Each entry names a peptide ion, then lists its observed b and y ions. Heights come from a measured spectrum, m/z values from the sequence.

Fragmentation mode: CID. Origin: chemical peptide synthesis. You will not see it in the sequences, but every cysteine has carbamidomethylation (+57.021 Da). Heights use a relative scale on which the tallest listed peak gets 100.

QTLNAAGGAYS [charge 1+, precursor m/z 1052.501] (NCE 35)
340.150:1 "y3"
525.230:5 "y6"
528.278:3 "b5"
596.267:5 "y7"
599.315:4 "b6"
656.336:5 "b7"
710.310:8 "y8"
713.358:5 "b8"
784.395:31 "b9"
823.394:8 "y9"
924.442:2 "y10"
947.458:100 "b10"

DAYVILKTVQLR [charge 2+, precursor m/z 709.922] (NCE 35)
288.203:36 "y2"
350.135:40 "b3"
372.740:4 "y6 2+"
416.262:9 "y3"
429.282:5 "y7 2+"
449.203:42 "b4"
485.824:13 "y8 2+"
502.295:5 "b9 2+"
515.330:27 "y4"
535.358:15 "y9 2+"
562.287:27 "b5"
566.324:4 "b10 2+"
616.378:100 "y5"
622.866:5 "b11 2+"
652.408:38 "y11 2+"
675.371:18 "b6"
744.473:73 "y6"
803.466:4 "b7"
857.557:82 "y7"
904.514:38 "b8"
970.641:67 "y8"
1003.582:2 "b9"
1069.709:13 "y9"
1131.641:20 "b10"
1244.725:7 "b11"

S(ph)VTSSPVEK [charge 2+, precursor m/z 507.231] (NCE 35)
147.113:2 "y1"
267.074:32 "b2"
276.155:5 "y2"
368.122:39 "b3"
374.198:3 "y7 2+"
375.224:1 "y3"
423.732:1 "y8 2+"
455.154:10 "b4"
472.277:30 "y4"
542.186:5 "b5"
559.309:45 "y5"
646.341:66 "y6"
738.307:2 "b7"
747.388:100 "y7"
867.350:5 "b8"

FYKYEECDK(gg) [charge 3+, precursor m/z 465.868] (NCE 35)
261.156:24 "y1"
268.610:7 "y3 2+"
301.652:1 "b4 2+"
311.139:22 "b2"
333.132:3 "y4 2+"
366.174:8 "b5 2+"
376.183:26 "y2"
397.653:1 "y5 2+"
430.695:22 "b6 2+"
439.234:9 "b3"
479.185:5 "y6 2+"
510.710:23 "b7 2+"
536.213:19 "y3"
543.232:100 "y7 2+"
568.224:38 "b8 2+"
602.297:3 "b4"
624.764:64 "y8 2+"
665.256:5 "y4"
731.340:7 "b5"
794.299:1 "y5"
860.383:9 "b6"
957.362:2 "y6"

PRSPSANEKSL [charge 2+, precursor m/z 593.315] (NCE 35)
219.134:4 "y2"
254.161:10 "b2"
341.193:6 "b3"
347.229:8 "y3"
355.683:5 "b7 2+"
420.204:3 "b8 2+"
423.222:2 "y8 2+"
466.738:11 "y9 2+"
476.271:11 "y4"
484.251:66 "b9 2+"
525.278:8 "b5"
527.767:100 "b10 2+"
544.788:2 "y10 2+"
596.315:3 "b6"
710.358:17 "b7"
839.401:73 "b8"
845.436:3 "y8"
932.468:4 "y9"
967.496:19 "b9"

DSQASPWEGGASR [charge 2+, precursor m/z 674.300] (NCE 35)
262.151:2 "y2"
331.125:4 "b3"
390.210:2 "y4"
402.162:14 "b4"
430.206:1 "y8 2+"
447.231:12 "y5"
473.723:2 "y9 2+"
489.194:27 "b5"
573.270:9 "y11 2+"
576.274:6 "y6"
586.247:1 "b6"
616.786:2 "y12 2+"
762.353:3 "y7"
772.326:3 "b7"
859.406:100 "y8"
901.369:8 "b8"
946.438:42 "y9"
958.390:1 "b9"
1015.412:1 "b10"
1017.475:17 "y10"
1086.449:3 "b11"
1173.481:2 "b12"

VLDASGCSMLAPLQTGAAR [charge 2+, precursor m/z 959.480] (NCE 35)
374.215:2 "y4"
475.262:4 "y5"
603.321:4 "y6"
703.308:1 "b7"
716.405:2 "y7"
760.371:2 "y15 2+"
790.340:2 "b8"
795.890:3 "y16 2+"
813.458:100 "y8"
853.403:2 "y17 2+"
884.495:45 "y9"
921.380:7 "b9"
997.579:17 "y10"
1034.464:19 "b10"
1105.502:40 "b11"
1128.619:4 "y11"
1215.651:7 "y12"
1315.638:3 "b13"
1375.682:3 "y13"
1432.703:4 "y14"
1443.697:3 "b14"
1519.736:3 "y15"
1544.745:2 "b15"
1672.803:1 "b17"
1743.840:1 "b18"

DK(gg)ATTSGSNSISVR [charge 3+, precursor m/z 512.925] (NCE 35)
175.119:6 "y1"
237.655:7 "y4 2+"
274.187:9 "y2"
281.171:4 "y5 2+"
338.193:10 "y6 2+"
358.172:21 "b2"
359.672:7 "b6 2+"
361.219:100 "y3"
381.709:10 "y7 2+"
388.183:6 "b7 2+"
410.220:12 "y8 2+"
429.209:17 "b3"
431.699:21 "b8 2+"
453.736:18 "y9 2+"
474.303:94 "y4"
488.720:25 "b9 2+"
504.259:36 "y10 2+"
530.257:13 "b4"
532.236:60 "b10 2+"
554.783:12 "y11 2+"
561.336:40 "y5"
588.778:54 "b11 2+"
590.302:24 "y12 2+"
631.305:17 "b5"
632.294:13 "b12 2+"
675.378:19 "y6"
681.828:9 "b13 2+"
711.371:11 "y13 2+"
718.337:19 "b6"
762.410:5 "y7"
775.358:10 "b7"
819.432:4 "y8"
862.390:9 "b8"
976.433:3 "b9"
1063.465:2 "b10"

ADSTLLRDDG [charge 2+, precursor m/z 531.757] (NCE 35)
187.071:12 "b2"
191.066:2 "y2"
274.103:5 "b3"
288.143:4 "y5 2+"
306.093:7 "y3"
344.685:2 "y6 2+"
375.151:5 "b4"
379.214:1 "b7 2+"
436.727:4 "b8 2+"
438.725:23 "y8 2+"
462.194:59 "y4"
488.235:48 "b5"
494.241:35 "b9 2+"
496.238:9 "y9 2+"
575.278:100 "y5"
601.319:24 "b6"
688.362:46 "y6"
757.420:23 "b7"
789.410:15 "y7"
872.447:9 "b8"
876.442:27 "y8"
991.469:1 "y9"

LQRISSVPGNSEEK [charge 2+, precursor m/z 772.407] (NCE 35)
276.155:4 "y2"
398.251:6 "b3"
492.230:5 "y4"
511.335:4 "b4"
570.312:2 "b11 2+"
598.367:6 "b5"
606.273:3 "y5"
651.836:4 "y12 2+"
663.294:4 "y6"
685.399:15 "b6"
699.355:2 "b13 2+"
715.865:2 "y13 2+"
760.347:100 "y7"
784.468:88 "b7"
859.416:5 "y8"
881.520:3 "b8"
938.542:3 "b9"
946.448:4 "y9"
1033.480:6 "y10"
1052.585:11 "b10"
1139.617:4 "b11"
1146.564:6 "y11"
1268.659:24 "b12"
1302.665:2 "y12"
1397.702:12 "b13"

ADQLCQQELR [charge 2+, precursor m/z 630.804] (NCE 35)
187.071:2 "b2"
288.203:21 "y2"
315.130:23 "b3"
417.246:30 "y3"
428.214:20 "b4"
473.742:1 "y7 2+"
537.772:42 "y8 2+"
545.304:32 "y4"
588.245:16 "b5"
595.285:5 "y9 2+"
673.363:41 "y5"
716.303:10 "b6"
833.393:100 "y6"
844.362:13 "b7"
946.477:38 "y7"
973.404:13 "b8"
1074.536:1 "y8"
1086.488:19 "b9"

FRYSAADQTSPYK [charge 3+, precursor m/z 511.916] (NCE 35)
147.113:3 "y1"
247.634:3 "y4 2+"
298.158:3 "y5 2+"
304.177:6 "b2"
310.176:3 "y2"
313.158:7 "b5 2+"
348.677:24 "b6 2+"
362.187:16 "y6 2+"
406.190:51 "b7 2+"
407.229:20 "y3"
419.701:20 "y7 2+"
455.219:20 "y8 2+"
467.240:5 "b3"
470.220:60 "b8 2+"
490.738:11 "y9 2+"
494.261:100 "y4"
520.743:28 "b9 2+"
534.254:2 "y10 2+"
554.272:1 "b4"
564.259:15 "b10 2+"
595.309:48 "y5"
612.786:3 "b11 2+"
615.786:3 "y11 2+"
625.309:23 "b5"
693.836:1 "y12 2+"
694.318:19 "b12 2+"
696.346:33 "b6"
723.367:17 "y6"
811.373:14 "b7"
838.394:11 "y7"
909.431:2 "y8"
939.432:2 "b8"